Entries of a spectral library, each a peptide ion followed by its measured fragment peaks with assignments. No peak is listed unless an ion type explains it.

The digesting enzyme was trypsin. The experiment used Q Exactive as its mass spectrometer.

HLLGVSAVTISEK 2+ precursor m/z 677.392
m=110.072;h=79 <immonium H>
m=129.102;h=20 <y1-H2O>
m=130.087;h=8 <y1-NH3>
m=147.113;h=14 <y1>
m=223.156;h=91 <a2>
m=251.150;h=100 <b2>
m=258.145;h=12 <y2-H2O>
m=276.156;h=6 <y2>
m=315.166;h=4 <int. GVSA>
m=345.178;h=2 <y3-H2O>
m=346.224;h=53 <b3-H2O>
m=359.193;h=2 <int. SAVT>
m=363.187;h=29 <y3>
m=364.234;h=12 <b3>
m=421.256;h=2 <b4>
m=476.272;h=14 <y4>
m=492.330;h=6 <a5>
m=520.325;h=9 <b5>
m=577.319;h=34 <y5>
m=589.349;h=2 <b6-H2O>
m=607.360;h=6 <b6>
m=660.380;h=3 <b7-H2O>
m=747.425;h=6 <y7>
m=759.452;h=2 <b8-H2O>
m=777.458;h=14 <b8>
m=816.443;h=2 <y8-H2O>
m=834.458;h=24 <y8>
m=860.497;h=19 <b9-H2O>
m=878.512;h=15 <b9>
m=933.526;h=5 <y9>
m=972.537;h=2 <y10-H2O>
m=990.547;h=49 <y10>
m=1085.620;h=6 <y11-H2O>
m=1103.630;h=95 <y11>
m=1216.714;h=22 <y12>
Confidence: high

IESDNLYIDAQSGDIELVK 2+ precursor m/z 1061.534
m=147.112;h=10 <y1>
m=200.140;h=4 <int. NL-CO>
m=215.139;h=10 <a2>
m=228.134;h=5 <int. NL>
m=230.077;h=6 <int. DN>
m=243.134;h=19 <b2>
m=246.182;h=4 <y2>
m=317.109;h=14 <int. SDN>
m=343.162;h=6 <int. DNL>
m=359.266;h=11 <y3>
m=391.199;h=8 <int. NLY>
m=430.195;h=20 <int. SDNL>
m=445.194;h=9 <b4>
m=488.309;h=21 <y4>
m=531.241;h=8 <a5>
m=541.225;h=16 <b5-H2O>
m=542.208;h=24 <b5-NH3>
m=559.237;h=24 <b5>
m=601.392;h=29 <y5>
m=655.293;h=11 <b6-NH3>
m=672.316;h=14 <b6>
m=716.417;h=7 <y6>
m=773.440;h=13 <y7>
m=818.359;h=7 <b7-NH3>
m=835.384;h=7 <b7>
m=860.475;h=34 <y8>
m=971.503;h=11 <y9-NH3>
m=988.531;h=19 <y9>
m=1059.571;h=57 <y10>
m=1174.595;h=100 <y11>
m=1269.669;h=5 <y12-H2O>
m=1287.680;h=99 <y12>
m=1450.744;h=95 <y13>
m=1563.825;h=10 <y14>
Confidence: high

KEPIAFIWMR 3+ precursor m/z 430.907
m=104.053;h=2 <immonium M>
m=120.081;h=71 <immonium F>
m=158.093;h=4 <y1-NH3>
m=175.119;h=25 <y1>
m=183.149;h=9 <int. PI-CO>
m=211.144;h=7 <int. PI>
m=238.110;h=5 <y3-NH3^2>
m=240.134;h=3 <b2-H2O>
m=241.118;h=2 <b2-NH3>
m=258.145;h=11 <b2>
m=282.182;h=16 <int. PIA>
m=289.133;h=10 <y2-NH3>
m=300.171;h=2 <int. IW>
m=306.160;h=13 <y2>
m=355.200;h=1 <b3>
m=411.224;h=2 <int. EPIA>
m=429.249;h=9 <int. PIAF>
m=440.285;h=2 <a4>
m=468.281;h=10 <b4>
m=475.212;h=4 <y3-NH3>
m=492.239;h=100 <y3>
m=539.320;h=22 <b5>
m=605.323;h=42 <y4>
m=686.386;h=17 <b6>
m=752.391;h=17 <y5>
m=799.468;h=2 <b7>
Confidence: high